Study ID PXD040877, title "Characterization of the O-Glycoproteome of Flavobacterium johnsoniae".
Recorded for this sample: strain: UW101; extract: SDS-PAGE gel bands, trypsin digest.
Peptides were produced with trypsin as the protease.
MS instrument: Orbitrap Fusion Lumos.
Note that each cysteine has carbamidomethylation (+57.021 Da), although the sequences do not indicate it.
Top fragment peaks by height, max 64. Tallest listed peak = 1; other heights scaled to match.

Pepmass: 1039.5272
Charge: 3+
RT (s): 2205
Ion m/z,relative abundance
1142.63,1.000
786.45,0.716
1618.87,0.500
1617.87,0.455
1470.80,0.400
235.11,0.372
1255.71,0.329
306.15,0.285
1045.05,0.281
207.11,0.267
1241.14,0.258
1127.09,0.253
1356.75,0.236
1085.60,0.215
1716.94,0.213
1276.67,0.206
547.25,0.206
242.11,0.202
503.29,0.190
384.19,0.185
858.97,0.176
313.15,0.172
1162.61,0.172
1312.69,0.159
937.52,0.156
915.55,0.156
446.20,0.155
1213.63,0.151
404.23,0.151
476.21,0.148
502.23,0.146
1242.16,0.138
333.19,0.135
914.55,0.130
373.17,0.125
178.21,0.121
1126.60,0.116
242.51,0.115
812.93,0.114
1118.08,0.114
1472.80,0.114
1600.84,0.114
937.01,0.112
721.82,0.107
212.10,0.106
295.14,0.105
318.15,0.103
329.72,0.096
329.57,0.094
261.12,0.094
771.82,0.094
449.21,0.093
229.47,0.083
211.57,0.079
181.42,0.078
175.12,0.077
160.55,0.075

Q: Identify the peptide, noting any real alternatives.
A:
* AYATSAAGTAYSEGVVFNTIGGNKPSVVASAR [very strong, 99%]

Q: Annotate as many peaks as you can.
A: [(1142.63, "y12"), (786.45, "y8"), (1618.87, "y16 iso1"), (1617.87, "y16"), (1470.80, "y15"), (235.11, "b2"), (1255.71, "y13"), (306.15, "b3"), (1045.05, "y21++"), (207.11, "a2"), (1241.14, "y25++"), (1356.75, "y14"), (1085.60, "y11"), (1716.94, "y17"), (1276.67, "y26++"), (547.25, "b6-H2O"), (503.29, "y5"), (858.97, "y17++"), (404.23, "y4"), (476.21, "b5-H2O"), (333.19, "y3"), (914.55, "y9"), (373.17, "internal SEGV"), (1118.08, "y22-NH3++"), (1600.84, "y16-NH3"), (937.01, "y19++"), (175.12, "y1")]